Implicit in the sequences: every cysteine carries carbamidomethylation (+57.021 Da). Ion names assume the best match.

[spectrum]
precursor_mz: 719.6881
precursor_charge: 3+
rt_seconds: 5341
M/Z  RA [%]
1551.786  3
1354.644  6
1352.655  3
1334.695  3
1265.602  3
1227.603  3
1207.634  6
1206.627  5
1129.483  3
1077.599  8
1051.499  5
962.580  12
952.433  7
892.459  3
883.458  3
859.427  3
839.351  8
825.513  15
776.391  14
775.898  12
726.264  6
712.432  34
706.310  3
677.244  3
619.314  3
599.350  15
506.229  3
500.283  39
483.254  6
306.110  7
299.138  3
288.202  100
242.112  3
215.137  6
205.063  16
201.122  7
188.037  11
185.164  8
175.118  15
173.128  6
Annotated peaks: 173.13 (int LS-CO); 175.12 (y1); 201.12 (int LS); 205.06 (b2); 215.14 (int TL); 242.11 (b3-CH4SO); 288.20 (y2); 306.11 (b3); 483.25 (y4-NH3); 500.28 (y4); 599.35 (y5); 712.43 (y6); 775.90 (y13++); 825.51 (y7); 962.58 (y8); 1077.60 (y9); 1334.70 (y11)
Proposed peptide: GM[Oxidation]TSTLSEQEDHILVPDLR
Confidence: confident
Precursor error: +0.2 ppm; Bond coverage: 12 of 18; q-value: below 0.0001; Protein: NAD(P)H oxidase (H2O2-forming) (MEDL_7909, A0A8S3QDP3); Taxon: Mytilus edulis; Order not shown by the fragments: G1-M2, S4-L6, S7-E8, Q9-E10, P16-D17

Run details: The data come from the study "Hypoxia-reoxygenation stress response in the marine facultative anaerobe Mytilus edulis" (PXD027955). organism=Mytilus edulis. Experimental condition: material: digestive gland mitochondria; extract: phosphoprotein enrichment; treatment: normoxic control. Enzymatic digestion was performed using trypsin. The instrument used was Q Exactive.